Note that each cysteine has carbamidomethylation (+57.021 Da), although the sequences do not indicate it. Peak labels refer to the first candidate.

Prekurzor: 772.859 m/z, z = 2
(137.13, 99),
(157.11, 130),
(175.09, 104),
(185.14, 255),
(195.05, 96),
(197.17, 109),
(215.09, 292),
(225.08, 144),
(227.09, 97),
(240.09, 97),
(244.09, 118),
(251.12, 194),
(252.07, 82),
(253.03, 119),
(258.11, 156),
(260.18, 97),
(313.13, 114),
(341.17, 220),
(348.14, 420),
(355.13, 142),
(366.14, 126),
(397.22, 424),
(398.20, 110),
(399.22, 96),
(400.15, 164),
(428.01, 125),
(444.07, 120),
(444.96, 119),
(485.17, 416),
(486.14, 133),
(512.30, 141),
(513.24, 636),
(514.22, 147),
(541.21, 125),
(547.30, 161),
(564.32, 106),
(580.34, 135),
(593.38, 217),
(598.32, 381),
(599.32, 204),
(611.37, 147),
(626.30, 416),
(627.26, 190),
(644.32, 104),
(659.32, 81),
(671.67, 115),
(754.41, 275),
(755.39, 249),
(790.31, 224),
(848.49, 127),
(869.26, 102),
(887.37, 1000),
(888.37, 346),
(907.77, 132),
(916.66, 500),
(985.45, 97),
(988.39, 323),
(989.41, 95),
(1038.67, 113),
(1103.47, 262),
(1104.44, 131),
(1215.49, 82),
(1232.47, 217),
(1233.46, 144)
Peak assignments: 348.14 (y2+), 564.32 (y4+), 790.31 (y6+), 887.37 (y7+), 988.39 (y8+), 1103.47 (y9+), 1232.47 (y10+), 313.13 (b3+), 1215.49 (y10-NH3+), 157.11 (a2+), 185.14 (y1+ or b2+), 888.37 (y7+ isotope), 989.41 (y8+ isotope), 1104.44 (y9+ isotope), 1233.46 (y10+ isotope)
Candidate: LAQEDTPPETDYR(+10), probability 99%
PTMs: a heavy SILAC label on R13
Molecular formula: C59[13C]6H99N13[15N]4O26
Share of listed intensity explained: 30%
Backbone bonds with an ion: 7 of 12
Protein match: Ubiquitin carboxyl-terminal hydrolase 25 (USP25, Q9UHP3)
Position in protein: 791-803
Organism: Homo sapiens

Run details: The sample was prepared from Homo sapiens. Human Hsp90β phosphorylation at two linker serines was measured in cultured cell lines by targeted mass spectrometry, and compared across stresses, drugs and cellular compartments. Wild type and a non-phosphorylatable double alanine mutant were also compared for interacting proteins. Spectrometer: Orbitrap Fusion. Fragment masses are of low resolution, good to about 0.5 m/z.